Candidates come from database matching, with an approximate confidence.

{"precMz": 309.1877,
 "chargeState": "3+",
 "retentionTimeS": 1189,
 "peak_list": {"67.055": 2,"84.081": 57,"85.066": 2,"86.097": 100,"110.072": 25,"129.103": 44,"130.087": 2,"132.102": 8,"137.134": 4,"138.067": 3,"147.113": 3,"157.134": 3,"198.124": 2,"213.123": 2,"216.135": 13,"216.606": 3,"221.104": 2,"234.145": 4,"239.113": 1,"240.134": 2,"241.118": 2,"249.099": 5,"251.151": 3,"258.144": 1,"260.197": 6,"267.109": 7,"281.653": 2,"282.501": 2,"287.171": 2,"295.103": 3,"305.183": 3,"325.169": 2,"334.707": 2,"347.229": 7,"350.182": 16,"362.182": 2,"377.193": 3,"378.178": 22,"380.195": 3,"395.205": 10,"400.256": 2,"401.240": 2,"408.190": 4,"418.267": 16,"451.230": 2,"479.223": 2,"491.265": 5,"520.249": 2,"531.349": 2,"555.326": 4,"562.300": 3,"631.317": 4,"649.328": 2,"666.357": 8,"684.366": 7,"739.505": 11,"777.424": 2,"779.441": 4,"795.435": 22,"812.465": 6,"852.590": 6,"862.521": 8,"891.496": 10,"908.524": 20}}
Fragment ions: 132.10 y1 +I, 260.20 y2 +K, 347.23 y3 +S, 418.27 y4 +A, 531.35 y5 +L, 334.71 y6²⁺ +H, 258.14 b2 +KE, 395.21 b3 +H, 666.36 b6 +LAS, 400.26 y4-H2O, 401.24 y4-NH3, 779.44 y7-H2O, 240.13 b2-H2O, 241.12 b2-NH3, 377.19 b3-H2O, 378.18 b3-NH3, 491.27 b4-NH3, 562.30 b5-NH3, 281.65 b5-NH3²⁺, 649.33 b6-NH3, 325.17 b6-NH3²⁺, 777.42 b7-NH3, 198.12 SK-H2O internal, 216.14 SK internal, 239.11 EH-CO internal, 249.10 EH-H2O internal, 251.15 HL internal, 267.11 EH internal, 287.17 ASK internal, 362.18 EHL-H2O internal, 380.20 EHL internal, 451.23 EHLA internal, 84.08 immonium K-NH3, 86.10 immonium L/I, 110.07 immonium H
What it could be:
  KEHLASKI	99%
Molecular formula: C41H72N12O12; Intensity explained: 62%; Bond coverage: 6 of 7; From protein: Protein Niban 2 (NIBAN2, Q96TA1); Protein positions: 316-323; Taxon: Homo sapiens; Measured neutral mass: 924.541 Da

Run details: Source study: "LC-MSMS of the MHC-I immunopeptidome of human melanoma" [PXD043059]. The origin of the sample is Homo sapiens. Sample conditions: extract: MHC class I immunoprecipitated peptides. The spectra come from peptides that were not subjected to protease digestion. Instrument = orbitrap.